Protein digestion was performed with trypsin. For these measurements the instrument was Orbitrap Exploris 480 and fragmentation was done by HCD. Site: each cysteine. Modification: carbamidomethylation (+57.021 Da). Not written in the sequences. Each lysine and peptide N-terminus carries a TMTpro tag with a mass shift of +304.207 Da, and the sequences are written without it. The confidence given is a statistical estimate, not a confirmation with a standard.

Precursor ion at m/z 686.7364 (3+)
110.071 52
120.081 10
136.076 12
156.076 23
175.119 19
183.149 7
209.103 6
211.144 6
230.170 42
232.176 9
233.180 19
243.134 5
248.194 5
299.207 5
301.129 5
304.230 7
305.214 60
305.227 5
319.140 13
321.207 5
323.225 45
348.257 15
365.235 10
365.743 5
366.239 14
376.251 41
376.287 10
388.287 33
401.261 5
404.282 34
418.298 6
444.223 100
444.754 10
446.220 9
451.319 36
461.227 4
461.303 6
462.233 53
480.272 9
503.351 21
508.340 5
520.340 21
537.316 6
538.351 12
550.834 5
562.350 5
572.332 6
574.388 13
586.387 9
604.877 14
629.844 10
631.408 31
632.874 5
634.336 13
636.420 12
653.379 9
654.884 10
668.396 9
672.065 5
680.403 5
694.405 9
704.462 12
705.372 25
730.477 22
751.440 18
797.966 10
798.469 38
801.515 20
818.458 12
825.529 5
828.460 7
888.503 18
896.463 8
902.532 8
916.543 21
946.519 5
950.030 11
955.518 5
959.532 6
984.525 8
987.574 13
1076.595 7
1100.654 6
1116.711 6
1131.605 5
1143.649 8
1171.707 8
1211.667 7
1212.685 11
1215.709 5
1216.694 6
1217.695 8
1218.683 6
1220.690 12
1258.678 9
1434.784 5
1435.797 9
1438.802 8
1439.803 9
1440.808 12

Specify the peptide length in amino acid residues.
Number of residues: 14.

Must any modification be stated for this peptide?
None to report.

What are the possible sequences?
VVAGVANALAHKYH
Posterior probability: 90%

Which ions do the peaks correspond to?
110.071 → imm H
136.076 → imm Y
156.076 → y1+
301.129 → y2-H2O+
305.214 → whole tag
319.140 → y2+
376.287 → a1+
404.282 → b1+
444.754 → y4++
480.272 → y5++
503.351 → b2+
572.332 → y7++
574.388 → b3+
631.408 → b4+
730.477 → b5+
751.440 → y3+
801.515 → b6+
888.503 → y4+
959.532 → y5+
1143.649 → y7+

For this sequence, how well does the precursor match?
The mass error is -7.6 ppm, as the calculated m/z is 686.7417.